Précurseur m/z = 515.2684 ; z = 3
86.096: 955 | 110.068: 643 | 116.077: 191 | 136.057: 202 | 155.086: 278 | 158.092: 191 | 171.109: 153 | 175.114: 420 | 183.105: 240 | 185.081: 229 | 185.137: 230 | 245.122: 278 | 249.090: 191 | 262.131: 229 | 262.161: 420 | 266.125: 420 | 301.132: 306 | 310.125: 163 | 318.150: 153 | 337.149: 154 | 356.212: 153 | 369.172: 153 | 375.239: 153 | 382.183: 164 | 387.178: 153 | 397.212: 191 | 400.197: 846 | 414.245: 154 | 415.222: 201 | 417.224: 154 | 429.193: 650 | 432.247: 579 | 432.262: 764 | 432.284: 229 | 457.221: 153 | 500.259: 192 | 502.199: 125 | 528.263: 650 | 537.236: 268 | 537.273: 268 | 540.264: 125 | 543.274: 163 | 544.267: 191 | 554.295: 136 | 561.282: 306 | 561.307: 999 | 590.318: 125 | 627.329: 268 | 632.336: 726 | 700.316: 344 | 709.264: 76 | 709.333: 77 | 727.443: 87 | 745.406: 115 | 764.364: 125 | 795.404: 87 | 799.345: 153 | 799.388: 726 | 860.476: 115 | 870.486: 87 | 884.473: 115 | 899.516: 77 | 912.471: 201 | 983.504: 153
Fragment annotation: {"375.24": "y3", "432.26": "y4", "561.31": "y5", "632.34": "y6", "400.20": "b3", "528.26": "b4", "627.33": "b5", "799.39": "b7", "912.47": "b8", "983.50": "b9", "158.09": "y1-NH3", "245.12": "y2-NH3", "414.25": "y4-H2O", "544.27": "y5-NH3", "500.26": "y10-NH3++", "382.18": "b3-H2O", "884.47": "a8", "266.13": "int. HQ", "301.13": "int. YH", "429.19": "int. YHQ", "86.10": "imm L/I"}
Putative IDs:
1. VYHQVGDLAEGLSR 99%
PTMs: none
Molecular formula: C67H106N20O22
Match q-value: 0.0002
Residues the ladder does not order: V1-H3, G6-D7, L12-R14

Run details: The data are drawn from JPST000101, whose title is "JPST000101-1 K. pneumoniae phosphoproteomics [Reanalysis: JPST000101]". The specimen is from Klebsiella pneumoniae. Peptides were produced with trypsin as the protease. Instrument | TripleTOF 5600.